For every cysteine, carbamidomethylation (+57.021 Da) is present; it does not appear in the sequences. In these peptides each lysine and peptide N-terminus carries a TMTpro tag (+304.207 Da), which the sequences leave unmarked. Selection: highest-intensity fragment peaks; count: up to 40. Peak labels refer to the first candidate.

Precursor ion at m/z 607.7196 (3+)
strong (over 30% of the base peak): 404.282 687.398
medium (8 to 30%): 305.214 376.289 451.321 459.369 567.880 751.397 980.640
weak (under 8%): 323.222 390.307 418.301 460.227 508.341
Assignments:
y_1 +K: 451.32
y_7^2: 567.88
b_1 +V: 404.28
b_4 +PAD: 687.40
a_1: 376.29
intact tag: 305.21
ID: VPADIRLTSIK
Confidence: probable
Modifications: only the fixed ones; Chemical formula: C70[13C]14H147N17[15N]4O22; Calculated monoisotopic mass: 1820.1381 Da; Intensity explained: 74%; Bonds covered: 3 of 10; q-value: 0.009; Protein: Sarcoplasmic/endoplasmic reticulum calcium ATPase 2 (ATP2A2, P16615); Order taken from the database: P2-D4, I5-I10

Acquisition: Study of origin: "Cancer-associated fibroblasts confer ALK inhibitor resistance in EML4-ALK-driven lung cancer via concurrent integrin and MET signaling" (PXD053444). Organism of origin: Homo sapiens. The sample: run type: fraction series; extract: whole proteome (no phospho-enrichment); tmt channels: vehicle (DMSO) or ALK inhibitor (AL1), monoculture or coculture with fibroblasts, 4 replicates each; fraction: 22. The digestion used trypsin. Note that the instrument was Q Exactive.